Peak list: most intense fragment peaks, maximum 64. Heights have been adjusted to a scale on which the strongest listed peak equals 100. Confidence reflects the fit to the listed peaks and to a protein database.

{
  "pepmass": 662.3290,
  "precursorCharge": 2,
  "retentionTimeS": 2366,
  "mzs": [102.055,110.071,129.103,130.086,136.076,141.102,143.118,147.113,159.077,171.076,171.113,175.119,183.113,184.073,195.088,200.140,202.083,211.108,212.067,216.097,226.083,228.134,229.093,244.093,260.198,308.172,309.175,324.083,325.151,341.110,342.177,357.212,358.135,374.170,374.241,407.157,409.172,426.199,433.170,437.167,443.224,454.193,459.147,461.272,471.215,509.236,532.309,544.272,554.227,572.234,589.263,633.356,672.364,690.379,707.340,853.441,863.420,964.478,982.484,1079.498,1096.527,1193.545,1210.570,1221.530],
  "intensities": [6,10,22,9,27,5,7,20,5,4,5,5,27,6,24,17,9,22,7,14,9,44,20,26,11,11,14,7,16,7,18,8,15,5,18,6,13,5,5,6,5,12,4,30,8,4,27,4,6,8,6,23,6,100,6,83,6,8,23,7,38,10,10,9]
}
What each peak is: 147.113 = y1 +K, 260.198 = y2 +I, 374.241 = y3 +N, 461.272 = y4 +S, 532.309 = y5 +A, 633.356 = y6 +T, 690.379 = y7 +G, 853.441 = y8 +Y, 982.484 = y9 +E, 1096.527 = y10 +N, 1210.570 = y11 +N, 228.134 = b2 +LN, 342.177 = b3 +N, 471.215 = b4 +E, 129.103 = y1-H2O, 130.086 = y1-NH3, 357.212 = y3-NH3, 672.364 = y7-H2O, 964.478 = y9-H2O, 1079.498 = y10-NH3, 1193.545 = y11-NH3, 211.108 = b2-NH3, 325.151 = b3-NH3, 454.193 = b4-NH3, 200.140 = a2, 443.224 = a4, 159.077 = int. GT, 184.073 = int. SN-H2O, 202.083 = int. SN, 216.097 = int. NE-CO, 226.083 = int. NE-H2O, 229.093 = int. NN, 244.093 = int. NE, 358.135 = int. NNE, 374.170 = int. TASN, 407.157 = int. NEY, 102.055 = Imm-E, 136.076 = Imm-Y
Match: LNNEYGTASNIK
Probability: 0.99
Elemental formula: C56H90N16O21
Error: -2.4 ppm
Explained intensity: 77%
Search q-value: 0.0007
Neutral mass: 1322.643 Da

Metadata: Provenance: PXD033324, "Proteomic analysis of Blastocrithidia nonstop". Cell pellets lysed in SDT buffer, FASP digestion with trypsin; nanoLC on C18 (100 min gradient) coupled to an Orbitrap Elite, data-dependent top 10 HCD MS/MS. Recorded for this sample: organism: Blastocrithidia nonstop; strain: p57; material: cells; extract: tryptic peptides (FASP). Proteolysis: trypsin. Fragmentation by HCD; spectra measured on LTQ Orbitrap Elite.